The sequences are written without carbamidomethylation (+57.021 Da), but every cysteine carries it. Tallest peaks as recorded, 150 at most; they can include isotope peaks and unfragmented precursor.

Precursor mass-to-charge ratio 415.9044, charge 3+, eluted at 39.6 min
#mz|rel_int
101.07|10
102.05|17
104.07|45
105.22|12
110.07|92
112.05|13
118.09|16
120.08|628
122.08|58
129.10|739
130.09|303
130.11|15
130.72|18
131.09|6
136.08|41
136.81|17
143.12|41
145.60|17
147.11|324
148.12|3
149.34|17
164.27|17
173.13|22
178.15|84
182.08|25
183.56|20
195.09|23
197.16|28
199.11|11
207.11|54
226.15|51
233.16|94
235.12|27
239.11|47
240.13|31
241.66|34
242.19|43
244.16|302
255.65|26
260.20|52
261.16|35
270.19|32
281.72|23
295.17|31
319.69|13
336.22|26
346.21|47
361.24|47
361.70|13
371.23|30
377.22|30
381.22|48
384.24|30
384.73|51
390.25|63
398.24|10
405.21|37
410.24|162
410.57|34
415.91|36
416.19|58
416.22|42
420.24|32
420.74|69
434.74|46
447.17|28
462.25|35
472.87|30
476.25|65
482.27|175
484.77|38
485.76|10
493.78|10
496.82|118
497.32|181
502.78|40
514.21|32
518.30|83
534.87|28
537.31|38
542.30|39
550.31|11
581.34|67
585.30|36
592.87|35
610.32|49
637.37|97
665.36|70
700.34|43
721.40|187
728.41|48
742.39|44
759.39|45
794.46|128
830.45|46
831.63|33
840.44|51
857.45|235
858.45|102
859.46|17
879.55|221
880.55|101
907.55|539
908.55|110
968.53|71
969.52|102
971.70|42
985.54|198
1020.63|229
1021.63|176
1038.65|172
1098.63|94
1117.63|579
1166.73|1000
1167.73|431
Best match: FLKEFVTHPK (almost certain)
Molecular formula: C61H92N14O14
Mass error: -0.3 ppm
Explained intensity: 36%
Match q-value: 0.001
Protein: Cytosol aminopeptidase (LAP3, P28838)
Neutral mass: 1244.691 Da
Identified fragments:
imm(E)	102.05
imm(H)	110.07
imm(F)	120.08
y1-H2O	129.10
y1-NH3	130.09
y1-H2O 13C	130.11
y1-NH3 13C	131.09
y1	147.11
y1 13C	148.12
y2-H2O	226.15
a2	233.16
y2	244.16
b2	261.16
int. LKE	371.23
y3	381.22
int. KEF	405.21
y4	482.27
b4	518.30
y5	581.34
a5	637.37
b5	665.36
y6	728.41
y7	857.45
y7 13C	858.45
y7 13C2	859.46
y8	985.54
y9	1098.63

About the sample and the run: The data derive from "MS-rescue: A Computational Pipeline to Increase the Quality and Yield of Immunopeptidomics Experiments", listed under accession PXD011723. The sample is from Homo sapiens. Experimental condition: strain: Jurkat; material: cells; health: T-cell acute lymphoblastic leukemia; treatment: lysis with Triton X-100; dose: 0.113% (w/v); detergent concentration: high relative to critical micelle concentration; extract: HLA class I immunoprecipitation (W6/32); fraction: pooled even fractions. Protease digestion: not performed. Measurements were performed with Orbitrap Fusion Lumos as the instrument.